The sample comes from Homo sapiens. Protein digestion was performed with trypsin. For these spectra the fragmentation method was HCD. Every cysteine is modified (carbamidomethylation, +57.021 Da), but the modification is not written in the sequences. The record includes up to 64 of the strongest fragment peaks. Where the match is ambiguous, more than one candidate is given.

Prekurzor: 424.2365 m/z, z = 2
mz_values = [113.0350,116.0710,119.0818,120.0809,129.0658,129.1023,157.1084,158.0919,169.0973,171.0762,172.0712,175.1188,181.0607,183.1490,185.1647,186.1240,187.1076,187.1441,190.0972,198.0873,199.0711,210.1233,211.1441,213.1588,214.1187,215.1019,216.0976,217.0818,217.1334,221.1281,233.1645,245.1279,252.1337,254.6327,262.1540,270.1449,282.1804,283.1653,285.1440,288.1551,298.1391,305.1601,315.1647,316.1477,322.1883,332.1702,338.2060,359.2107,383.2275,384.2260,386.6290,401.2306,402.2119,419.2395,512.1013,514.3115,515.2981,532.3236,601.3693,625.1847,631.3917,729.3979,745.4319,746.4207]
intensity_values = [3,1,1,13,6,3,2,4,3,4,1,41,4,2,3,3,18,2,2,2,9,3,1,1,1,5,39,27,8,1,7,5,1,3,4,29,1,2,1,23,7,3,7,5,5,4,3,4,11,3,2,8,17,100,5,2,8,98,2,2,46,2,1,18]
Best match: TN[+0.9840]VLPFR [secure, 99%]
Mods: deamidation on N2
Formula: C39H62N10O11
Explained intensity: 73%
Bond coverage: 6 of 6
Neutral mass: 846.458 Da
Ion assignments:
y3 419.2395
y4 532.3236
y5 631.3917
y1 175.1188
b2 217.0818
a3 288.1551
int. N[+0.9840]V-CO 187.1076
y6 746.4207
y3-NH3 402.2119
immonium F 120.0809
b2-H2O 199.0711
y4-NH3 515.2981
int. PF-CO 217.1334
y3-H2O 401.2306
b3-H2O 298.1391
int. PF 245.1279
y2 322.1883
int. N[+0.9840]V 215.1019
b3 316.1477
y1-NH3 158.0919
y2-NH3 305.1601
int. VL-CO 185.1647
y6-NH3 729.3979
y4-H2O 514.3115
y1-H2O 157.1084
int. LP-CO 183.1490
int. VL 213.1588
int. LP 211.1441